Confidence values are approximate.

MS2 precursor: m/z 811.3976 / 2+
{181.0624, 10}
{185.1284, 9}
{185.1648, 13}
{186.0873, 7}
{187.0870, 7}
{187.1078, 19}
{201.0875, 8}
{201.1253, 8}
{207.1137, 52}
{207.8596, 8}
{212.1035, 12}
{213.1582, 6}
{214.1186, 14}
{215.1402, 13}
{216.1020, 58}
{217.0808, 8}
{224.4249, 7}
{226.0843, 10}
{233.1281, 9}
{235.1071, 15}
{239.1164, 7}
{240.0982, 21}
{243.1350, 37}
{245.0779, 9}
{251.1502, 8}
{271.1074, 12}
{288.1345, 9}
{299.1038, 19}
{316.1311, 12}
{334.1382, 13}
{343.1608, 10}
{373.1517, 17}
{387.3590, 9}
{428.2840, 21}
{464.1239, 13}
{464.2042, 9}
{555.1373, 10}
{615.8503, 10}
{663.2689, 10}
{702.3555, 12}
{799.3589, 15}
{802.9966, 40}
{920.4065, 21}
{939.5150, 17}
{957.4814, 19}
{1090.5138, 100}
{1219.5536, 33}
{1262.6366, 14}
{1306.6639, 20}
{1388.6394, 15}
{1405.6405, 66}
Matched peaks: 288.1345 (a2) | 316.1311 (b2) | 373.1517 (b3) | 1306.6639 (y12) | 1405.6405 (b12)
Peptide matches: {"WEGITRPYSAEDVV": "moderate"}
Observed mass: 1620.781 Da

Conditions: Conditions of this sample: organism: Escherichia coli prey with Bdellovibrio bacteriovorus predator; strain: B. bacteriovorus HD100 Δbd0875 on E. coli S17-1; material: empty bdelloplasts enriched by Percoll gradient; genotype: predator deletion of bd0875 (MIDAS adhesin). Proteolysis: trypsin. Recorded with HCD fragmentation (instrument: Q Exactive).